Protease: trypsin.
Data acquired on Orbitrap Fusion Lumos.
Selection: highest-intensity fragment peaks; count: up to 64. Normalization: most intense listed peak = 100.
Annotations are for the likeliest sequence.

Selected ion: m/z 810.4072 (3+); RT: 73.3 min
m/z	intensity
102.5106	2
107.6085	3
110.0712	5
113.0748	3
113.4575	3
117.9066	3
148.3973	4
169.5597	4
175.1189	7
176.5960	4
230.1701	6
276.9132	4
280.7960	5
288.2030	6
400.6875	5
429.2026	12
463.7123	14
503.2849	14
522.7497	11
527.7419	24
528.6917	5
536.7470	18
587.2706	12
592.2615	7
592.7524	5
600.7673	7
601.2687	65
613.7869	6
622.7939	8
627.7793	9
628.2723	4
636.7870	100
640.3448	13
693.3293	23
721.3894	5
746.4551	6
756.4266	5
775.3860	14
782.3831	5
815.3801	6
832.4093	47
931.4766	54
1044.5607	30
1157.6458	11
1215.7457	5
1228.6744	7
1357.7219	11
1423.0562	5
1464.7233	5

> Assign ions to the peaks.
immonium H at 110.0712; y(1) at 175.1189; whole tag at 230.1701; y(2) at 288.2030; b(5) 2+ at 400.6875; b(6) 2+ at 429.2026; b(7)-H2O 2+ at 463.7123; b(3) at 503.2849; b(8)-H2O 2+ at 527.7419; b(8) 2+ at 536.7470; b(9)-H2O 2+ at 592.2615; b(9)-NH3 2+ at 592.7524; b(9) 2+ at 601.2687; b(10)-H2O 2+ at 627.7793; b(10)-NH3 2+ at 628.2723; b(10) 2+ at 636.7870; b(4) at 640.3448; b(11) 2+ at 693.3293; y(7) at 775.3860; y(8)-NH3 at 815.3801; y(8) at 832.4093; y(9) at 931.4766; y(10) at 1044.5607; y(11) at 1157.6458; y(12) at 1228.6744; y(13) at 1357.7219

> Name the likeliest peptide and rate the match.
(+229.16)-AMAHC(+57.02)GSQEALIVGGVGC(+57.02)NLR - 99%

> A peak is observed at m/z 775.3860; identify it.
m/z 775.3860 represents y(7), namely the last 7 residues (GVGCNLR), charge 1+.

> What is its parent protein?
N(6)-L-threonylcarbamoyladenine synthase (OSGEP, A0ABI7XE95), residues 309 to 329.